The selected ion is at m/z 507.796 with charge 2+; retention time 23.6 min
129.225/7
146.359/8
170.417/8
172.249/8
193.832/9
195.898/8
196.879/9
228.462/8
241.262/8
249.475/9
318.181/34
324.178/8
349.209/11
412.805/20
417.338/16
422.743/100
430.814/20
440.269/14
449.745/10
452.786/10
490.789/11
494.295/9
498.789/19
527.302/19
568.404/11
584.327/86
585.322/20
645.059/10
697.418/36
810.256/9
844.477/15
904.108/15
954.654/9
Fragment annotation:
  440.269 y3
  527.302 y4
  584.327 y5
  697.418 y6
  349.209 y6^2
  844.477 y7
  422.743 y7^2
  318.181 b3
  498.789 p-18^2
Best hit: AVFIGSHKR (99%)
Modified residues: none
Formula: C46H75N15O11
Theoretical neutral mass: 1013.5770 Da
Intensity explained: 56%
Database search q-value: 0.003
Protein match: CMRF35-like molecule 7 (CD300LB, A8K4G0)
Position in protein: 140-148
Species: Homo sapiens
Residues the ladder does not order: A1-V2, H7-R9

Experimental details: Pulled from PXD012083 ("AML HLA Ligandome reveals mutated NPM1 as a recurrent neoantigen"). Source organism: Homo sapiens. Sample conditions: material: peripheral blood mononuclear cells; clinical group: acute myeloid leukemia; extract: HLA-bound peptides (immunoprecipitation). A protease was not used on the sample before the peptides were measured. Ions fragmented via CID.